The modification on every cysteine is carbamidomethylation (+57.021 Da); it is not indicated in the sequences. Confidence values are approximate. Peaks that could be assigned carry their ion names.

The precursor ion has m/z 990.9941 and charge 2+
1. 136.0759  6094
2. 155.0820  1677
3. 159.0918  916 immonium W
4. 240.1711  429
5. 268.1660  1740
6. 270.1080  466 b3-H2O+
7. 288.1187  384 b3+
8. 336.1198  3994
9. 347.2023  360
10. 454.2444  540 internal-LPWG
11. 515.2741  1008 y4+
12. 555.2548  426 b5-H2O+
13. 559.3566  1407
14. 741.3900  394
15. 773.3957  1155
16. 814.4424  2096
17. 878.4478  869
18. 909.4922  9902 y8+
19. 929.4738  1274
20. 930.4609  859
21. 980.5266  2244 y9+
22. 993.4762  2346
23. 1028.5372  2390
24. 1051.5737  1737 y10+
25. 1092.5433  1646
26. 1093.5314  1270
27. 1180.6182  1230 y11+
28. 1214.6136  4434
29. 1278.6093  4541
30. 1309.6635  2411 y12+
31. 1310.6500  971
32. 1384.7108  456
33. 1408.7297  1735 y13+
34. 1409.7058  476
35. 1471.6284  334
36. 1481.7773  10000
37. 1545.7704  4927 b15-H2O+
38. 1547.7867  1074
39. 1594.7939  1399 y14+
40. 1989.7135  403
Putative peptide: ESAVWVEEAAPPSLPWGR
Conf.: confident
Mods: none
Calculated monoisotopic mass: 1979.9741 Da
Backbone bonds with an ion: 9 of 17

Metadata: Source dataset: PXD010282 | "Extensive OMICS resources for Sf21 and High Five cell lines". Species in the dataset: Spodoptera frugiperda and Trichoplusia ni. Conditions of this sample: strain: High Five; material: cells; extract: tryptic peptides, high pH reversed-phase prefractionated; method: MaxQuant Andromeda peak list, HCD FTMS. Proteins were cut into peptides with trypsin. Peaks come from MaxQuant's processed lists, in which most multiply charged fragments are given as 1+.